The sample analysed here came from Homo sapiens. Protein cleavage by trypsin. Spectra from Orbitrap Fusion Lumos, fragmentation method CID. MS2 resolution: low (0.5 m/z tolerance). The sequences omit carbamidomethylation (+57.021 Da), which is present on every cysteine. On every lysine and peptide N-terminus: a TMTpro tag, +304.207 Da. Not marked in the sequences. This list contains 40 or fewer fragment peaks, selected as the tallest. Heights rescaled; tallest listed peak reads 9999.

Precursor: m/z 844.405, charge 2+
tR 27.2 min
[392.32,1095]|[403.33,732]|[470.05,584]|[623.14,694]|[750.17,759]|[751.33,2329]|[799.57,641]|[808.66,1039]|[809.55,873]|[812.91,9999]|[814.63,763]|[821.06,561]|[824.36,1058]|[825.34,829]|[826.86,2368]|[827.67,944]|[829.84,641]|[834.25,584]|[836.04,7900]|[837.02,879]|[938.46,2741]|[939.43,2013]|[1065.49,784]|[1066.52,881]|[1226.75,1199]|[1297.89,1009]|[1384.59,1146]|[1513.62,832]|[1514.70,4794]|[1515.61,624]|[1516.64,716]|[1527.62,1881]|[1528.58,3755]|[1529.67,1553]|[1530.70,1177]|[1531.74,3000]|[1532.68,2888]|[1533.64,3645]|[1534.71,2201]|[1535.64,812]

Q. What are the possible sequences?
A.
#1 SACSNNPSYIDR: 99%

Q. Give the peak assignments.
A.
m/z 938.46: b(6)
m/z 939.43: b(6) isotope
m/z 392.32: b(1)
m/z 824.36: b(5)
m/z 1513.62: b(11)
m/z 1065.49: y(9)
m/z 750.17: y(6)
m/z 403.33: y(3)
m/z 623.14: b(3)

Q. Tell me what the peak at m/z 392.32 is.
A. At m/z 392.32 the ion is b(1), which denotes the first residue (S), charge 1+.